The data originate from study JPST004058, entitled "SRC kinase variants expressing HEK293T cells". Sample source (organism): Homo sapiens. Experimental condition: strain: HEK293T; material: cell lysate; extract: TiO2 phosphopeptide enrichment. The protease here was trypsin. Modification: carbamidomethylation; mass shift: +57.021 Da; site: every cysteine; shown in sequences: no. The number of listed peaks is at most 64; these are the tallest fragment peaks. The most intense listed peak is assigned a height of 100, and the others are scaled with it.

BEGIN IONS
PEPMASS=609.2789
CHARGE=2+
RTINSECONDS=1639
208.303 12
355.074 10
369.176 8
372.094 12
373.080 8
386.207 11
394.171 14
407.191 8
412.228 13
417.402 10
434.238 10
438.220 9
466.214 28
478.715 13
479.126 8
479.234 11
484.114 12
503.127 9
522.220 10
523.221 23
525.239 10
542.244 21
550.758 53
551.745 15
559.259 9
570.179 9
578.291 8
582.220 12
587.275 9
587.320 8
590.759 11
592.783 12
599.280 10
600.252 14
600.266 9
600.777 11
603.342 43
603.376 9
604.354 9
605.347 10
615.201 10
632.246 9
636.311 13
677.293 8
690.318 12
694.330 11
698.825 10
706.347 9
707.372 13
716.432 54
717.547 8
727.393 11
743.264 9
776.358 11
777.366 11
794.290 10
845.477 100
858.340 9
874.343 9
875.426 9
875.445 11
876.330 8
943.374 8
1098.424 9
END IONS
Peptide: Y[Phospho]EELQVTAGK (tentative, 55%); Y[Phospho]EELQSLAGK (speculative, 5%)
Peak labels (first sequence):
355.074 b(2)-H2O
373.080 b(2)
484.114 b(3)-H2O
600.266 parent-H2O++
603.342 y(6)
615.201 b(4)
716.432 y(7)
743.264 b(5)
845.477 y(8)
943.374 b(7)